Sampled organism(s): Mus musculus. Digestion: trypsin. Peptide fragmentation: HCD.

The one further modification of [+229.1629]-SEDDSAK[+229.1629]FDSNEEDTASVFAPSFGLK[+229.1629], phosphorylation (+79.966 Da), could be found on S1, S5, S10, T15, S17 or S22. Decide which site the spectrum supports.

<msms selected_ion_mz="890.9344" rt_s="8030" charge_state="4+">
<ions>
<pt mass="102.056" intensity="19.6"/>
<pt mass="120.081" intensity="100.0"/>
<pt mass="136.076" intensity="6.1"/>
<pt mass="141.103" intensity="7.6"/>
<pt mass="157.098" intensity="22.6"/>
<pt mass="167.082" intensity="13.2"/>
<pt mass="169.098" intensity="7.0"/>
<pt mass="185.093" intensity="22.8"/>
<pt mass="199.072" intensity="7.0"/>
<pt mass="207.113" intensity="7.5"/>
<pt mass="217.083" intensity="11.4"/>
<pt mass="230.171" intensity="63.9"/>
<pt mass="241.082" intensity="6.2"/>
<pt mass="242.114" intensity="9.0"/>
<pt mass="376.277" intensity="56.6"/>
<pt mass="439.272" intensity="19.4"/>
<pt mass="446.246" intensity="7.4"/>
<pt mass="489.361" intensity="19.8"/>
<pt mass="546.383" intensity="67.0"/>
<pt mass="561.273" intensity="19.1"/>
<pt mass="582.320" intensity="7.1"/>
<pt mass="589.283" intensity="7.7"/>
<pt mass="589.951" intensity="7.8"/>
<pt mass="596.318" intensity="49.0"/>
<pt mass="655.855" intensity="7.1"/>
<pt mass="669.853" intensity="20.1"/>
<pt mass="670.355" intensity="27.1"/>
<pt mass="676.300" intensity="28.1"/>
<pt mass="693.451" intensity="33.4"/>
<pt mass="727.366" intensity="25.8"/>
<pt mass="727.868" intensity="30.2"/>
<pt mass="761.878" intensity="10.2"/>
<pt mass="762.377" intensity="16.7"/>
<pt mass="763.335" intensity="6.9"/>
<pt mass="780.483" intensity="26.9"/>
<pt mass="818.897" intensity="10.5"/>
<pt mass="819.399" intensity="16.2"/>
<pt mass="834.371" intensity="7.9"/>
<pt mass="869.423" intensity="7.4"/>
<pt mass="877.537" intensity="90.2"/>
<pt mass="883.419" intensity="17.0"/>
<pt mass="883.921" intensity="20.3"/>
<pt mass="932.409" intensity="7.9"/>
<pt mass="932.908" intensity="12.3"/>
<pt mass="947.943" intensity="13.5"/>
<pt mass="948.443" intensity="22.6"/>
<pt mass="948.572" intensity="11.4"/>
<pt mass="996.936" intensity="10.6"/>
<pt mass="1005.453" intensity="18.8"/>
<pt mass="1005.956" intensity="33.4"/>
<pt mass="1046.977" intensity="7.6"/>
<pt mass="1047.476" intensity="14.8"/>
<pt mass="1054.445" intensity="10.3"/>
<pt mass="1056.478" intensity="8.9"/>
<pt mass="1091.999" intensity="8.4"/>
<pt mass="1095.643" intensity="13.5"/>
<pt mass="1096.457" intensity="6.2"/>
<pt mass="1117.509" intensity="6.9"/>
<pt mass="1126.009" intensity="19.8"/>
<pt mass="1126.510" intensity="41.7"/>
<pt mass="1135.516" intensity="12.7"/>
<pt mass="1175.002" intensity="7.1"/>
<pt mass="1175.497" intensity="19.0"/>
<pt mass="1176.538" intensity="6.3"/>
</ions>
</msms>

Site assignment: S10 ([+229.1629]-SEDDSAK[+229.1629]FDS[+79.9663]NEEDTASVFAPSFGLK[+229.1629]). ion(s): b7^2+ at 596.318, b8^2+ at 669.853 and b9^2+ at 727.366 | fits: S10 | does not fit: S5. A modification at S10 accounts for b12^2+ at 932.409, b13^2+ at 996.936 and b14^2+ at 1054.445, whereas one at T15 does not. What is seen for b12^2+ at 932.409, b13^2+ at 996.936 and b14^2+ at 1054.445 fits S10 and does not fit S17.

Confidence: near certain
Identified fragments: {"y1": 376.277, "y2": 489.361, "y3": 546.383, "y4": 693.451, "y5": 780.483, "y6": 877.537, "y6^2+": 439.272, "y7": 948.572, "y8": 1095.643, "b2": 446.246, "b3": 561.273, "b4": 676.300, "b5": 763.335, "b6": 834.371, "b7^2+": 596.318, "b8^2+": 669.853, "b9^2+": 727.366, "b12^2+": 932.409, "b13^2+": 996.936, "b14^2+": 1054.445, "y19-H2O^2+": 1176.538, "b10-H3PO4^2+": 761.878, "b11-H3PO4^2+": 818.897, "b12-H3PO4^2+": 883.419, "b13-H3PO4^2+": 947.943, "b14-H3PO4^2+": 1005.453, "b15-NH3^2+": 1096.457, "b17-H2O^2+": 1175.002, "b17-NH3^2+": 1175.497, "internal AP-CO": 141.103, "internal PS-CO": 157.098, "internal PS-H2O": 167.082, "internal AP": 169.098, "internal PS": 185.093, "internal DT-H2O": 199.072, "internal DT": 217.083, "Imm-E": 102.056, "Imm-F": 120.081, "tag ion": 230.171, "b8^2+ iso1": 670.355, "b9^2+ iso1": 727.868, "b10-H3PO4^2+ iso1": 762.377, "b11-H3PO4^2+ iso1": 819.399, "b12-H3PO4^2+ iso1": 883.921, "b12^2+ iso1": 932.908, "b13-H3PO4^2+ iso1": 948.443, "b14-H3PO4^2+ iso1": 1005.956}